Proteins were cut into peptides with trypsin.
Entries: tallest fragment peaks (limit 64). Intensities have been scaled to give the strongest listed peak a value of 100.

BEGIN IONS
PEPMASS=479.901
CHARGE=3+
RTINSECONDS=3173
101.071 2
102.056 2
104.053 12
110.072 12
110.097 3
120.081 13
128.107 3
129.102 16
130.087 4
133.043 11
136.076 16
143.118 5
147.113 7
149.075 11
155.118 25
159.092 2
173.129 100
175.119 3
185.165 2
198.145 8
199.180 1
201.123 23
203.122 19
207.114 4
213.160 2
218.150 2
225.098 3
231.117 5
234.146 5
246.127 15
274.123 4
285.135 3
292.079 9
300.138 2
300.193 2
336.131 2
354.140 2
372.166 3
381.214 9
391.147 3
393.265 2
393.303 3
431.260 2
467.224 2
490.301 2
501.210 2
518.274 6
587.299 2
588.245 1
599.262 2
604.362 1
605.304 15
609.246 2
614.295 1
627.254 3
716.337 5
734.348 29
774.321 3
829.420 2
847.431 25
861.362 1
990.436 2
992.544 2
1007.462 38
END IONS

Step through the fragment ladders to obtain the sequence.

The 3+ precursor at m/z 479.901 corresponds to a neutral mass of 1436.681 Da.

Stepping through the y ions from the C-terminus, beginning from water plus a proton (19.018):
y1 147.113: +128.095 = K
y2 234.146: +87.033 = S
y3 381.214: +147.068 = F
y4 518.274: +137.060 = H
y5 605.304: +87.030 = S
y6 734.348: +129.044 = E
y7 847.431: +113.083 = L/I
y8 1007.462: +160.031 = C(+57.02)
Remainder from the last y ion to MH+: 430.23 = an unread stretch

b ions, from the N-terminus, starting at a proton (1.007):
b2 201.123: +200.116 = possibly L/I + S, or T + V (order not shown)
b3 300.193: +99.070 = V

Between the cleavages of b 300.193 and y 1007.462, by the precursor mass: 131.04 = M

Result: [200.116 Da]VMC[Carbamidomethyl]LESHFSK, incomplete where a mass is shown. L is written for L/I.

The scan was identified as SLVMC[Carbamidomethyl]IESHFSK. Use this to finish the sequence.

Gap 200.116 -> SL (200.116)
Peptide mass: 1436.679 Da (calculated).

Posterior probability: 0.99
Marked peaks: 102.056 = immonium E, 104.053 = immonium M, 110.072 = immonium H, 120.081 = immonium F, 129.102 = y1-18, 130.087 = y1-17, 133.043 = immonium C(cam), 147.113 = y1, 173.129 = a2, 185.165 = int. LV-28, 201.123 = b2, 203.122 = int. VM-28, 213.160 = int. LV, 225.098 = int. SH, 231.117 = int. VM, 234.146 = y2, 246.127 = int. C[Carbamidomethyl]I-28, 274.123 = int. C[Carbamidomethyl]I, 285.135 = int. HF, 292.079 = int. MC[Carbamidomethyl], 300.193 = b3, 336.131 = int. ESH-18, 354.140 = int. ESH, 372.166 = int. SHF, 381.214 = y3, 391.147 = int. VMC[Carbamidomethyl], 467.224 = int. IESH, 501.210 = int. ESHF, 518.274 = y4, 587.299 = y5-18, 605.304 = y5, 716.337 = y6-18, 734.348 = y6, 829.420 = y7-18, 847.431 = y7, 990.436 = y8-17, 1007.462 = y8